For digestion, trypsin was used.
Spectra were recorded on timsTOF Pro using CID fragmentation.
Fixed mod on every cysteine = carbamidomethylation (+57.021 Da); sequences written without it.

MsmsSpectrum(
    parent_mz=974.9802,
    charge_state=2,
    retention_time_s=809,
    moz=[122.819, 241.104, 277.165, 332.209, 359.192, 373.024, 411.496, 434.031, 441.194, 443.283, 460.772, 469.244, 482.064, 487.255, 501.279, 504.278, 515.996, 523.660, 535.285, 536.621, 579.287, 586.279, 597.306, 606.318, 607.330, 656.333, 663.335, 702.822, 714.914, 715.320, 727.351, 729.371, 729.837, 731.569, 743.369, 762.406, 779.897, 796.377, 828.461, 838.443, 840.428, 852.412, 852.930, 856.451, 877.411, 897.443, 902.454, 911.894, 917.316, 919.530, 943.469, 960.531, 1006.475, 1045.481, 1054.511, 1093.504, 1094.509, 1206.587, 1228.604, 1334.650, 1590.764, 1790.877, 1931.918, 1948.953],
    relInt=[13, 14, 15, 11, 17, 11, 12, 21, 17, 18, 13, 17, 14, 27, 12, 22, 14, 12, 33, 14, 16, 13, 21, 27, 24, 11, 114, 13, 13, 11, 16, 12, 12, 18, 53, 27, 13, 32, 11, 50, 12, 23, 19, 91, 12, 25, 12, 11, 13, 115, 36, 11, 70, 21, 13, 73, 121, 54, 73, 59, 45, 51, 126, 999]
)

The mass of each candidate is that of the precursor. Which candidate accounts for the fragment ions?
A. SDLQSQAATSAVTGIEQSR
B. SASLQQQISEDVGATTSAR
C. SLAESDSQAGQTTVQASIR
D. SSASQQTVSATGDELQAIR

B
Matched b and y ion counts: 0 for A, 15 for B, 0 for C and 0 for D.

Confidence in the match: almost certain, 99%
Interpreted peaks:
359.192	b4
469.244	b5-H2O
487.255	b5
535.285	y5
597.306	b6-H2O
606.318	y6
663.335	y7
743.369	b7
762.406	y8
838.443	b8-H2O
856.451	b8
943.469	b9
1006.475	y10
1054.511	b10-H2O
1093.504	y11
1206.587	y12
1334.650	y13
1590.764	y15
1790.877	y17
1948.953	parent